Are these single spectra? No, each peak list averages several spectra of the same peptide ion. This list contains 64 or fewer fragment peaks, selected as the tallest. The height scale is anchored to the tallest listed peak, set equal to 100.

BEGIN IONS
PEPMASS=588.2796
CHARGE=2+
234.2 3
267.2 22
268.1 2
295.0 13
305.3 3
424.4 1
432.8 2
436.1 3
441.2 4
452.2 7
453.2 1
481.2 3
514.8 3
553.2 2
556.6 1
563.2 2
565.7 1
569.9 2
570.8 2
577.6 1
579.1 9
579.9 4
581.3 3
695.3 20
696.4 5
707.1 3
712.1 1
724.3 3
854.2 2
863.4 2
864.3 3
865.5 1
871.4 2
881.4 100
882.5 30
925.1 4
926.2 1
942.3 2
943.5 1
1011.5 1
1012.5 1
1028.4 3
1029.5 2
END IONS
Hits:
#1 FFWNEFASK: secure, 99%
Modifications: none
Explained intensity: 85%
Backbone bonds with an ion: 7 of 8
Protein: Uncharacterized protein C19F5.03 (SPBC19F5.03, O60162)
Protein positions: 147-155
Species: Schizosaccharomyces pombe
Stretches of unproven order: S8-K9
Peak identities:
234.2	y2
305.3	y3
452.2	y4
581.3	y5
695.3	y6
881.4	y7
441.2	y7^2+
1028.4	y8
514.8	y8^2+
295.0	b2
481.2	b3
724.3	b5
871.4	b6
942.3	b7
863.4	y7-H2O
864.3	y7-NH3
267.2	a2
579.1	precursor-H2O^2+
696.4	y6 iso1
882.5	y7 iso1

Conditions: The sample was prepared from Schizosaccharomyces pombe. MS/MS fragmentation: CID. Fragment masses are of low resolution, good to about 0.5 m/z.